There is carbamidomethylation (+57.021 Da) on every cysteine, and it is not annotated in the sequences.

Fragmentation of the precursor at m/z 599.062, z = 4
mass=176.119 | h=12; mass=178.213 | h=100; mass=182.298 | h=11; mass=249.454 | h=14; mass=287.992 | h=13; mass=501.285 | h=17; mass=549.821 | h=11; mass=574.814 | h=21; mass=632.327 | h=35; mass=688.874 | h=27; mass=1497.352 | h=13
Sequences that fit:
1. K(+114.04)FDLGQDVIDFTGHALALYR (0.60)
2. something else (0.40)
Measured neutral mass: 2392.219 Da
Ions assigned: y9^2 501.285, y10^2 574.814, y11^2 632.327, y12^2 688.874

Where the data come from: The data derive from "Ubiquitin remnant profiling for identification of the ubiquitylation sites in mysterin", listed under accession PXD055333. The specimen is from Homo sapiens. Experimental condition: strain: HEK293T; material: cells; genotype: mysterin wild type overexpression; extract: K-ε-GG ubiquitin remnant peptide enrichment. For digestion, trypsin was used. Instrument = Orbitrap Fusion Lumos; fragmentation = HCD.